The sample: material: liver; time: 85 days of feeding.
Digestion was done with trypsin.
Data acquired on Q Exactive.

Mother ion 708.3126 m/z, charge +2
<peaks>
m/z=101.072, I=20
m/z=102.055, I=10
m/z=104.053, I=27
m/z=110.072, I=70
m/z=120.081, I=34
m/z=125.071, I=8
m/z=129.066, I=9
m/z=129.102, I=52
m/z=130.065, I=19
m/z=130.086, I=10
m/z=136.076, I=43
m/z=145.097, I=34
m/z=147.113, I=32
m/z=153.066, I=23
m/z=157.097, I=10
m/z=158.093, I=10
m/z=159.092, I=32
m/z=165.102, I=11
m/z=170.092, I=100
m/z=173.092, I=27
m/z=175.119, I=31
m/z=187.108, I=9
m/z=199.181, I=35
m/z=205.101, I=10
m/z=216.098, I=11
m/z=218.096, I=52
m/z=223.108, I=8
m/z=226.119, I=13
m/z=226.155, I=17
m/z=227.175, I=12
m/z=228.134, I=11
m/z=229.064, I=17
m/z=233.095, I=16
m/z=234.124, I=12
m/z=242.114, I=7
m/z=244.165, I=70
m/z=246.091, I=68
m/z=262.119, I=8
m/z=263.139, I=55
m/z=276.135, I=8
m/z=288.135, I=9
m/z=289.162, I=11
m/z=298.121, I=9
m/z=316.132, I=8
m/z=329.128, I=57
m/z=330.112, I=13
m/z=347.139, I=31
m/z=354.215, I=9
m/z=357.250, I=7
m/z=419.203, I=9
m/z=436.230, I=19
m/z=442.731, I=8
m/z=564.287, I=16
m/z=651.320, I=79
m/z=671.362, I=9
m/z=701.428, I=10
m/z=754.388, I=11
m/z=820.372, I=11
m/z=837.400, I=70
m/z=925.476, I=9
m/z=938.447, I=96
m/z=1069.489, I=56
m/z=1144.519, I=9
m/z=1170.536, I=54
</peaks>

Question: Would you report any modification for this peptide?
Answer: No, nothing to report.

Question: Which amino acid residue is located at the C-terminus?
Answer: Arginine, symbol R.

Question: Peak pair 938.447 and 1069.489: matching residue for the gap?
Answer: The interval measures 131.042 and matches methionine (M), residue mass 131.040.

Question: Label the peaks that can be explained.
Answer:
| m/z | ion |
|---|---|
| 175.119 | y1 +R |
| 289.162 | y2 +N |
| 436.230 | y3 +F |
| 564.287 | y4 +Q |
| 651.320 | y5 +S |
| 837.400 | y6 +W |
| 419.203 | y6²⁺ |
| 938.447 | y7 +T |
| 1069.489 | y8 +M |
| 1170.536 | y9 +T |
| 246.091 | b2 +NM |
| 347.139 | b3 +T |
| 158.093 | y1-NH3 |
| 820.372 | y6-NH3 |
| 229.064 | b2-NH3 |
| 329.128 | b3-H2O |
| 330.112 | b3-NH3 |
| 218.096 | a2 |
| 205.101 | internal MT-CO |
| 216.098 | internal SQ |
| 233.095 | internal MT |
| 234.124 | internal FN-CO |
| 262.119 | internal FN |
| 276.135 | internal QF |
| 288.135 | internal TW |
| 101.072 | imm(Q) |
| 104.053 | imm(M) |
| 120.081 | imm(F) |
| 159.092 | imm(W) |

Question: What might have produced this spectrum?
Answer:
1) NMTMTWSQFNR (very strong, 99%)

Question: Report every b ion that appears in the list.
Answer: b2 and b3.